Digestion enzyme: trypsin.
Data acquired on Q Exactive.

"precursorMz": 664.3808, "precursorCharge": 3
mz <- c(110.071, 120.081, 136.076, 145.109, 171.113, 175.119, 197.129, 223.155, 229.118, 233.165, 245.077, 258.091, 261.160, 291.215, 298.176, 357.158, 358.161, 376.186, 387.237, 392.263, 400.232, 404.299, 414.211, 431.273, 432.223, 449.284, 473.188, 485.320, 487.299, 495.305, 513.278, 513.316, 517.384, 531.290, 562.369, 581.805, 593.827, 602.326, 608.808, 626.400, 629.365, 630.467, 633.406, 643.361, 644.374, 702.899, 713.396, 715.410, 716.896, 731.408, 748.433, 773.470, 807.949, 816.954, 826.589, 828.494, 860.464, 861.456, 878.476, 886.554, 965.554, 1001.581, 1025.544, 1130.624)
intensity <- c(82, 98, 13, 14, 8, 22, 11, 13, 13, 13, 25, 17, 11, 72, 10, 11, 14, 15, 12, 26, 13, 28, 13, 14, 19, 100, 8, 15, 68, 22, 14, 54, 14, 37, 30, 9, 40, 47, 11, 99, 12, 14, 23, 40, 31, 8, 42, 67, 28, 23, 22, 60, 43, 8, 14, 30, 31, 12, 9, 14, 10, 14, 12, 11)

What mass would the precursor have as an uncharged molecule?
1990.121 Da, where the mass equals 3 times (m/z − 1.00728).

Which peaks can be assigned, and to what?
[(120.081, "imm(F)"), (145.109, "whole tag"), (171.113, "internal-IG"), (229.118, "internal-ID"), (233.165, "internal-IF-CO"), (245.077, "internal-DE"), (261.160, "internal-IF"), (291.215, "y(1)"), (298.176, "internal-PSI"), (358.161, "internal-IDE"), (376.186, "internal-FID"), (392.263, "y(2)"), (400.232, "b(3)"), (431.273, "y(3)-H2O"), (449.284, "y(3)"), (473.188, "internal-DELD"), (485.320, "a(4)"), (495.305, "b(4)-H2O"), (513.316, "b(4)"), (562.369, "y(4)"), (626.400, "b(5)"), (633.406, "y(5)"), (731.408, "y(6)-NH3"), (748.433, "y(6)"), (773.470, "b(6)"), (886.554, "b(7)"), (1001.581, "b(8)"), (1130.624, "b(9)")]

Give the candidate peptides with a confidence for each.
[+144.1021]-APSIIFIDELDAIGTK[+144.1021] (confident)

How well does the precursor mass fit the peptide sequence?
With a calculated m/z of 664.3816, the error comes to -1.2 ppm.

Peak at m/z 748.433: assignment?
The ion at m/z 748.433 is y(6), corresponding to the last 6 residues (DAIGTK), charge 1+.